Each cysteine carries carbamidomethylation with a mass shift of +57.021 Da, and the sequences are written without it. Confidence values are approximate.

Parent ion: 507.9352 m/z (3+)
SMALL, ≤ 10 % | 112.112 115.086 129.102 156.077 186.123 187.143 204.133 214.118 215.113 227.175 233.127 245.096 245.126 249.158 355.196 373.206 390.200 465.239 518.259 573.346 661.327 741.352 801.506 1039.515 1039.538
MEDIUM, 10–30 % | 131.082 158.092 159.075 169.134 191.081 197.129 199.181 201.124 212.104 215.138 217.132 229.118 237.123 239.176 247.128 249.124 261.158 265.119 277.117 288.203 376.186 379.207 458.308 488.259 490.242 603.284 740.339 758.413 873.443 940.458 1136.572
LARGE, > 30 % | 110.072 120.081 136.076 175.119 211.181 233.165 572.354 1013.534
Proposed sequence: SAITYLDGENGILR (secure)
Modified residues: none | Mass error: +0.2 ppm | Matched intensity: 23% | Bond coverage: 8 of 13 | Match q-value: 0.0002 | Taxon: Streptomyces rimosus | Precursor neutral mass: 1520.784 Da
Explained peaks: 175.119 -> y1+; 288.203 -> y2+; 458.308 -> y4+; 572.354 -> y5+; 758.413 -> y7+; 873.443 -> y8+; 159.075 -> b2+; 373.206 -> b4+; 158.092 -> y1-NH3+; 355.196 -> b4-H2O+; 518.259 -> b5-H2O+; 131.082 -> a2+; 136.076 -> imm(Y)

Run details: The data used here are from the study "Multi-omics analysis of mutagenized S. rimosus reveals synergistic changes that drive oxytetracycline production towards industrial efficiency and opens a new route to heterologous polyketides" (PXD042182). The sample derives from Streptomyces rimosus subsp. rimosus. Conditions of this sample: material: cells. Cleavage enzyme: trypsin. MS instrument: Q Exactive HF. Fragment m/z values are singly charged equivalents where a charge could be assigned, and as recorded otherwise.